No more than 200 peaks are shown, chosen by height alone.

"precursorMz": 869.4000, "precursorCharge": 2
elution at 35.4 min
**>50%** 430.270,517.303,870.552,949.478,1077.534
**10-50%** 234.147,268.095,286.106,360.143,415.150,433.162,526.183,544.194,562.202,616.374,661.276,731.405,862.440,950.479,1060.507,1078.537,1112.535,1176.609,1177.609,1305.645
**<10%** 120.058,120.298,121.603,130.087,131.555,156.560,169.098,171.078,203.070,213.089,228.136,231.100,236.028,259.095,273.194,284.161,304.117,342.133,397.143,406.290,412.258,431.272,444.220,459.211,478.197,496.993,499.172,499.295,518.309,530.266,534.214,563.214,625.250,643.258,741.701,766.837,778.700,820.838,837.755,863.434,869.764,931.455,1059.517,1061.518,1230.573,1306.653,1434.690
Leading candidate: DSTEEVQSMDVSPVSK
Certainty: very high
Molecular formula: C70H116N18O31S; Calculated monoisotopic mass: 1736.7775 Da; Intensity explained: 78%; Backbone bonds with an ion: 12 of 15; Species: Homo sapiens; Measured neutral mass: 1736.785 Da; Stretches of unproven order: D1-S2, P13-V14, S15-K16
What each peak is:
430.270: y_4
949.478: y_9
1077.534: y_10
517.303: y_5
1060.507: y_10-NH3
1176.609: y_11
562.202: b_5
731.405: y_7
286.106: b_3-H2O
862.440: y_8
234.147: y_2
1078.537: y_10+i
1177.609: y_11+i
950.479: y_9+i
544.194: b_5-H2O
1305.645: y_12
433.162: b_4
415.150: b_4-H2O
661.276: b_6
616.374: y_6
360.143: internal TEE
1061.518: y_10-NH3+i
643.258: b_6-H2O
518.309: y_5+i
530.266: y_10-H2O²⁺
1306.653: y_12+i
1059.517: y_10-H2O
431.272: y_4+i
1434.690: y_13
259.095: internal EE
931.455: y_9-H2O
499.295: y_5-H2O
342.133: internal TEE-H2O
304.117: b_3
213.089: internal TE-H2O
412.258: y_4-H2O
231.100: internal TE
459.211: internal TEEV
284.161: internal VSP
228.136: internal VQ
203.070: b_2
130.087: y_1-NH3

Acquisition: The specimen is from Homo sapiens. Fragmentation | HCD.